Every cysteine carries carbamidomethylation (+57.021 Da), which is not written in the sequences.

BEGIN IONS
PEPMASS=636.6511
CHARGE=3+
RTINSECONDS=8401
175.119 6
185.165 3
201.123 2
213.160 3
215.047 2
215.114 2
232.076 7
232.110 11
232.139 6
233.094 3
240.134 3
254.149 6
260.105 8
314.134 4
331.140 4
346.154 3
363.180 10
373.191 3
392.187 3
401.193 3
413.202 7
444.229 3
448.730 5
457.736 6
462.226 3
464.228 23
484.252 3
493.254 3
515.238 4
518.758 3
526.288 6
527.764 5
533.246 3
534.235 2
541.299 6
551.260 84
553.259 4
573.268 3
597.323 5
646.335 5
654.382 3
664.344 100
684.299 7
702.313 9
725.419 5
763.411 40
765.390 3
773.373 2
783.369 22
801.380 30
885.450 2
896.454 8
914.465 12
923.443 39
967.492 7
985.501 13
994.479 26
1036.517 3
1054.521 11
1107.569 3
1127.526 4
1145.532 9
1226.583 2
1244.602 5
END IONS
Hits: {"EMKPSEVLACVLSTMGR": "99%"}
Modified residues: only the fixed ones
Formula: C79H138N22O26S3
Precursor mass error: -0.0 ppm
Intensity explained: 90%
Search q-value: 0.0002
Source protein: Uncharacterized protein aq_142 (aq_142, O66537)
Location: 71-87
Assigned peaks: 175.119 (y1), 185.165 (internal VL-CO), 201.123 (internal LS), 213.160 (internal VL), 215.114 (y2-NH3), 232.076 (internal AC), 232.110 (internal CV-CO), 232.139 (y2), 233.094 (a2), 260.105 (internal CV), 314.134 (internal PSE), 331.140 (internal ACV), 346.154 (y3-NH3), 363.180 (y3), 373.191 (internal CVL), 392.187 (b7-H2O++), 401.193 (b7++), 413.202 (internal PSEV), 444.229 (internal MKPS), 448.730 (b8-H2O++), 457.736 (b8++), 462.226 (y8++), 464.228 (y4), 484.252 (b9-H2O++), 493.254 (b9++), 526.288 (internal PSEVL), 533.246 (y5-H2O), 534.235 (y5-NH3), 551.260 (y5), 573.268 (b5), 597.323 (internal PSEVLA), 646.335 (y6-H2O), 664.344 (y6), 684.299 (b6-H2O), 702.313 (b6), 763.411 (y7), 783.369 (b7-H2O), 801.380 (b7), 896.454 (b8-H2O), 914.465 (b8), 923.443 (y8), 967.492 (b9-H2O), 985.501 (b9), 994.479 (y9), 1107.569 (y10), 1127.526 (b10-H2O), 1145.532 (b10), 1226.583 (b11-H2O), 1244.602 (b11)

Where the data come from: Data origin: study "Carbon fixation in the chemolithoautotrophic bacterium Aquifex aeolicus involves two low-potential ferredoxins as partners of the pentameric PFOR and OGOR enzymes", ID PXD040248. Source species: Aquifex aeolicus. Conditions of this sample: strain: VF5; material: cells; medium: SME mineral medium with thiosulfate under H2/CO2; time: late exponential phase; extract: total protein extract (5% SDS), S-Trap digestion. The digesting enzyme was trypsin. Instrument: Q Exactive; fragmentation: HCD.